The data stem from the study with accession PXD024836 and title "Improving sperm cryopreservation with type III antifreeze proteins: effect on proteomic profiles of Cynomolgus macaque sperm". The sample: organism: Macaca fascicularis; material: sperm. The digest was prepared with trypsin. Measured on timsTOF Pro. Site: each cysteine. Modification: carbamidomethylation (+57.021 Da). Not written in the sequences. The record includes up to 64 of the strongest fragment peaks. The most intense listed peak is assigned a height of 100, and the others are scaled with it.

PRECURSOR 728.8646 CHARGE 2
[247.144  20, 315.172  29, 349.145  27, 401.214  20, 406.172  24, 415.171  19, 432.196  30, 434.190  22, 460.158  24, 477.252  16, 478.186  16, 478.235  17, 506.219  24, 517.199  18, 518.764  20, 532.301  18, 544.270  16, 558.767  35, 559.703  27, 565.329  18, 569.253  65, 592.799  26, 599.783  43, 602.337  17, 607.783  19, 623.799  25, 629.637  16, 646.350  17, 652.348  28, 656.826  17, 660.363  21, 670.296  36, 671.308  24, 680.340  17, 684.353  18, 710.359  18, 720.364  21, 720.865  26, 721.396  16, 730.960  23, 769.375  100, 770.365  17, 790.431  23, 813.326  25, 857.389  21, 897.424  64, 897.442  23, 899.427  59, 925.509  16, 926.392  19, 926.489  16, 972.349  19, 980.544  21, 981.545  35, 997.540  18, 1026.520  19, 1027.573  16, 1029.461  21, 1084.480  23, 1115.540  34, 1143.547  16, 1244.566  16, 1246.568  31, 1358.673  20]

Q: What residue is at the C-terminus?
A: Residue: arginine (R).

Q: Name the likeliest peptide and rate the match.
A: VLEAFQVTHPCR, probability 0.99

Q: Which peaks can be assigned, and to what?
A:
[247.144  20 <n/a>, 315.172  29 <n/a>, 349.145  27 <n/a>, 401.214  20 <n/a>, 406.172  24 <n/a>, 415.171  19 <y3-NH3>, 432.196  30 <y3>, 434.190  22 <n/a>, 460.158  24 <n/a>, 477.252  16 <n/a>, 478.186  16 <n/a>, 478.235  17 <n/a>, 506.219  24 <n/a>, 517.199  18 <n/a>, 518.764  20 <n/a>, 532.301  18 <n/a>, 544.270  16 <n/a>, 558.767  35 <n/a>, 559.703  27 <n/a>, 565.329  18 <n/a>, 569.253  65 <y4>, 592.799  26 <n/a>, 599.783  43 <n/a>, 602.337  17 <n/a>, 607.783  19 <n/a>, 623.799  25 <n/a>, 629.637  16 <n/a>, 646.350  17 <n/a>, 652.348  28 <n/a>, 656.826  17 <n/a>, 660.363  21 <n/a>, 670.296  36 <y5>, 671.308  24 <n/a>, 680.340  17 <n/a>, 684.353  18 <n/a>, 710.359  18 <n/a>, 720.364  21 <precursor-NH3^2+>, 720.865  26 <precursor-NH3^2+ isotope>, 721.396  16 <n/a>, 730.960  23 <n/a>, 769.375  100 <y6>, 770.365  17 <n/a>, 790.431  23 <n/a>, 813.326  25 <n/a>, 857.389  21 <n/a>, 897.424  64 <n/a>, 897.442  23 <y7>, 899.427  59 <n/a>, 925.509  16 <n/a>, 926.392  19 <n/a>, 926.489  16 <n/a>, 972.349  19 <n/a>, 980.544  21 <n/a>, 981.545  35 <n/a>, 997.540  18 <n/a>, 1026.520  19 <n/a>, 1027.573  16 <n/a>, 1029.461  21 <n/a>, 1084.480  23 <n/a>, 1115.540  34 <y9>, 1143.547  16 <n/a>, 1244.566  16 <y10>, 1246.568  31 <n/a>, 1358.673  20 <n/a>]

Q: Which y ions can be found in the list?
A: y3, y4, y5, y6, y7, y9 and y10.

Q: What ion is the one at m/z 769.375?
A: The ion y6 gives the peak at m/z 769.375; it corresponds to the last 6 residues (VTHPCR), charge 1+.

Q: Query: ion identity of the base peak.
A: The peak at m/z 769.375 is assigned to y6, which represents the last 6 residues (VTHPCR), charge 1+.